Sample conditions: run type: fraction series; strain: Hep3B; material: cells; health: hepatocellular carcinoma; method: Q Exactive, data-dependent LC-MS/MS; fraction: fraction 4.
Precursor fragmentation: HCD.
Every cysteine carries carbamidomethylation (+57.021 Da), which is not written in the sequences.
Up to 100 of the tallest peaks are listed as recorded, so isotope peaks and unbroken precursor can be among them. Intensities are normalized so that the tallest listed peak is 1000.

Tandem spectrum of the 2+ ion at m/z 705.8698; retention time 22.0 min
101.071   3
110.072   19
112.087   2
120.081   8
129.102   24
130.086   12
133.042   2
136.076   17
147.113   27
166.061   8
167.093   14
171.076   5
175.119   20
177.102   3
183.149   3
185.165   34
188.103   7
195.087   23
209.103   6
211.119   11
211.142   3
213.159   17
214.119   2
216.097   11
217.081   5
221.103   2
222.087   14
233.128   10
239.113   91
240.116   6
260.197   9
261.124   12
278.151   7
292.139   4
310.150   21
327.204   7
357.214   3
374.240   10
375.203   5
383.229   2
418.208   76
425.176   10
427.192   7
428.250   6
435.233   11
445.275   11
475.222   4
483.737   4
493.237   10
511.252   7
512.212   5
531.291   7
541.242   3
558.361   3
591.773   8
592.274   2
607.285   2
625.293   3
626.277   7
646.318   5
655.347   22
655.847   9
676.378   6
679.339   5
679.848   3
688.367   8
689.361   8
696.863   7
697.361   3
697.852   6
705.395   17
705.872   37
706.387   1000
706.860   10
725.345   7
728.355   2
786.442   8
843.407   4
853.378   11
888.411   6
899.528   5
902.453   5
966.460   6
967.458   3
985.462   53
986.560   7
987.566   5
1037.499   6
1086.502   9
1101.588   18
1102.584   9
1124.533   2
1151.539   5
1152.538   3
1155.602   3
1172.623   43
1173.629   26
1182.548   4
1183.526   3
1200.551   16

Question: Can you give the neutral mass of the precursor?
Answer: A neutral mass of 1409.725 Da follows from (m/z − 1.00728) × 2.

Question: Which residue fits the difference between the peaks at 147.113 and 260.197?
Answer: The spacing of 113.084 matches leucine or isoleucine (L/I), whose residue mass is 113.084.

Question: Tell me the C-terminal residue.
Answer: Lysine (K)

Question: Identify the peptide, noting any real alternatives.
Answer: THADSLNNLANIK, probability 0.99

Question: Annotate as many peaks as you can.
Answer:
* 147.113 = y1
* 260.197 = y2
* 374.240 = y3
* 445.275 = y4
* 558.361 = y5
* 786.442 = y7
* 899.528 = y8
* 986.560 = y9
* 1101.588 = y10
* 1172.623 = y11
* 655.347 = y12²⁺
* 239.113 = b2
* 310.150 = b3
* 425.176 = b4
* 512.212 = b5
* 625.293 = b6
* 853.378 = b8
* 427.192 = b8²⁺
* 966.460 = b9
* 483.737 = b9²⁺
* 1037.499 = b10
* 1151.539 = b11
* 129.102 = y1-H2O
* 130.086 = y1-NH3
* 357.214 = y3-NH3
* 428.250 = y4-NH3
* 1155.602 = y11-NH3
* 221.103 = b2-H2O
* 292.139 = b3-H2O
* 607.285 = b6-H2O
* 475.222 = b9-NH3²⁺
* 211.119 = a2
* 696.863 = p-H2O²⁺
* 705.872 = p²⁺
* 209.103 = internal HA
* 110.072 = imm. H
* 240.116 = b2 isotope
* 655.847 = y12²⁺ isotope
* 697.361 = p-H2O²⁺ isotope
* 967.458 = b9 isotope
* 987.566 = y9 isotope
* 1102.584 = y10 isotope
* 1152.538 = b11 isotope
* 1173.629 = y11 isotope
Likely interfering peptide: LVNTPYVDNSYK, 2+, precursor 706.86. Ions: b2 213.159, b3 327.204, y4 511.252, y5 626.277, b6 688.367, y6 725.345, y7 888.411, y8 985.462, y9 1086.502, y10 1200.551